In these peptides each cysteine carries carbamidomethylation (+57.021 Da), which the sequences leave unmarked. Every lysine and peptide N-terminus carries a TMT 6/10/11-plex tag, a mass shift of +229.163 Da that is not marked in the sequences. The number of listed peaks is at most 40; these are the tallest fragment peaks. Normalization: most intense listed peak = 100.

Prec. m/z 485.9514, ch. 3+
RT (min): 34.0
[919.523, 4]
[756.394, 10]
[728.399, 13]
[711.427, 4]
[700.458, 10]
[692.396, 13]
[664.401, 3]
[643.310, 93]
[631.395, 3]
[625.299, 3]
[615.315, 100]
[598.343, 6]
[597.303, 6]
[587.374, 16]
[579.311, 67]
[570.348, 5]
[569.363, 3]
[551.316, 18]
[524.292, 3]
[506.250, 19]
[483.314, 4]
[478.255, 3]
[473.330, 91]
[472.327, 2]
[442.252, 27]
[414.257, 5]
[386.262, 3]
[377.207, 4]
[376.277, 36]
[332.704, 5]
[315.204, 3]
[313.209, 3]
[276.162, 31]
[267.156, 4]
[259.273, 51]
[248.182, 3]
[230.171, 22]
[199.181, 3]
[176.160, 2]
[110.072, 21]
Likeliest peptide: M(+15.99)EHLLNPK, high
Formula: C59[13C]8H112N14[15N]2O17S | Precursor error: +0.2 ppm | Protein's organism: Bacillus subtilis | Precursor neutral mass: 1454.832 Da | Order not shown by the fragments: none
Fragment ions: {"a3": 615.32, "b3": 643.31, "y2": 473.33, "b3-CH4SO": 579.31, "y1": 376.28, "b2-CH4SO": 442.25, "tag ion": 230.17, "H immonium": 110.07, "b2": 506.25, "y3": 587.37, "a4": 728.40, "b4-CH4SO": 692.40, "y4": 700.46, "b4": 756.39, "y3-NH3": 570.35, "b1": 377.21, "b6-CH4SO": 919.52, "a2": 478.26, "b3-H2O": 625.30, "y3-H2O": 569.36}

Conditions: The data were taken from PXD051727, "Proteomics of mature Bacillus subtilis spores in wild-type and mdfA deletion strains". Species: Bacillus subtilis PY79. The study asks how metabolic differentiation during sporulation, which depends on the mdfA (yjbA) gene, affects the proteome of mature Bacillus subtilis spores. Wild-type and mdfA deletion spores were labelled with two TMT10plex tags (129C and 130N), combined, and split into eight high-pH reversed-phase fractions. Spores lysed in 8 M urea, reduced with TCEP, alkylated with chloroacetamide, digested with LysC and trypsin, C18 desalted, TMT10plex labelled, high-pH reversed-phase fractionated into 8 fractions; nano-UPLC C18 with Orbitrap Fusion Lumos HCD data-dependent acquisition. Recorded for this sample: strain: PY79; material: mature spores; extract: high pH reversed-phase peptide fraction; fraction: 4. Proteins were cut into peptides with trypsin.